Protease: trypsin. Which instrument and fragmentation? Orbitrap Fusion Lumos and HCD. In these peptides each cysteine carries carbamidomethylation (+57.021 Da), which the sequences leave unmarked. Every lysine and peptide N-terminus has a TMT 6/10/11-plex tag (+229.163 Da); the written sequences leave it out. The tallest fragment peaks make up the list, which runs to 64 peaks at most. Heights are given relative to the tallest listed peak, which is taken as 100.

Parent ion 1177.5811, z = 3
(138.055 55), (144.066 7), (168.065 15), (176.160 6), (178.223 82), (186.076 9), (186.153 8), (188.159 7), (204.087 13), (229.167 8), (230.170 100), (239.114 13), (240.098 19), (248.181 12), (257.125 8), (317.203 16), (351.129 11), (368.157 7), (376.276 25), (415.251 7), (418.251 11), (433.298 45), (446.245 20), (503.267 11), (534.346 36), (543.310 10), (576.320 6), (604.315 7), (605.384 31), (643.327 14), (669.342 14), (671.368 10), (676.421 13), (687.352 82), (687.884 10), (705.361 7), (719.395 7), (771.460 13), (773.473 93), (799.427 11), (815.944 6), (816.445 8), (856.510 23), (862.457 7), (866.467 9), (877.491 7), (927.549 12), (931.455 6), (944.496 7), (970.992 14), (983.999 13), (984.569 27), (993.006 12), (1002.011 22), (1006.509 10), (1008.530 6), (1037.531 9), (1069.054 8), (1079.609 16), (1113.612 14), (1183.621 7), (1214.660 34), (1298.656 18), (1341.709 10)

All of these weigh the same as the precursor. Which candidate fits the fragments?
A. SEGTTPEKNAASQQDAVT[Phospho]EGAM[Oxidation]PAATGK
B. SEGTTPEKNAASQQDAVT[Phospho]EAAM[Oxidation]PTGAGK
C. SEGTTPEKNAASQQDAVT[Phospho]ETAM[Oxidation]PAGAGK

Chosen: A (SEGTTPEKNAASQQDAVT[Phospho]EGAM[Oxidation]PAATGK). Matched b and y ion counts: 16 for A, 12 for B and 12 for C.

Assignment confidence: 99%
Matched peaks: 230.170 = tag ion; 773.473 = y6; 687.352 = b5-H2O; 433.298 = y2; 534.346 = y3; 605.384 = y4; 984.569 = y9-CH4SO; 376.276 = y1; 856.510 = y7-CH4SO; 1002.011 = b15++; 446.245 = b2; 317.203 = b1; 1113.612 = y10-CH4SO; 676.421 = y5; 993.006 = b15-H2O++; 927.549 = y8-CH4SO; 418.251 = a2; 503.267 = b3; 1037.531 = b16++; 816.445 = b12++; 257.125 = internal NAA; 944.496 = b14++; 604.315 = b4; 705.361 = b5; 931.455 = b7; 576.320 = a4